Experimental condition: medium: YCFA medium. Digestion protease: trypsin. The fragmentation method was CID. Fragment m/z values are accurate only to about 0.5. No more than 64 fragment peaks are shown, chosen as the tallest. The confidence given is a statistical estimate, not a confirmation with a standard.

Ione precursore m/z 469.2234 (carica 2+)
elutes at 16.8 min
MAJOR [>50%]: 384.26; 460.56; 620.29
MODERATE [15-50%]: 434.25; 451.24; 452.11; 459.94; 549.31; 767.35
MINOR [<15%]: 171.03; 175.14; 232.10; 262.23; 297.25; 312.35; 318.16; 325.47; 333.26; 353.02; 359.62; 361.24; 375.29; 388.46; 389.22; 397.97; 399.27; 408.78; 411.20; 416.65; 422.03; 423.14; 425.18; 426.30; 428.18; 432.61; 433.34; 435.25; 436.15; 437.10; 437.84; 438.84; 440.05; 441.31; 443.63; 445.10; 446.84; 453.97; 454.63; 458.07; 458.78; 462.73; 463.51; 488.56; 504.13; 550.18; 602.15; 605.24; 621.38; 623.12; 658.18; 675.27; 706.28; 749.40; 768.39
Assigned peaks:
171.03,b(2)
175.14,y(1)
232.10,y(2)
318.16,b(3)
333.26,y(3)
361.24,a(4)
384.26,y(7)^2+
389.22,b(4)
434.25,y(4)
435.25,y(4) isotope
460.56,parent-H2O^2+
504.13,b(5)
549.31,y(5)
550.18,y(5) isotope
605.24,b(6)
620.29,y(6)
621.38,y(6) isotope
706.28,b(7)
749.40,y(7)-H2O
767.35,y(7)
768.39,y(7) isotope
Top candidate: GLM(ox)ADTTGR (near certain)
Modifications: oxidation on M3; Chemical formula: C36H64N12O15S; Monoisotopic mass: 936.4335 Da; Share of listed intensity explained: 66%; Bond coverage: 7 of 8; Precursor neutral mass: 936.432 Da; Residues whose order the peaks leave open: G1-L2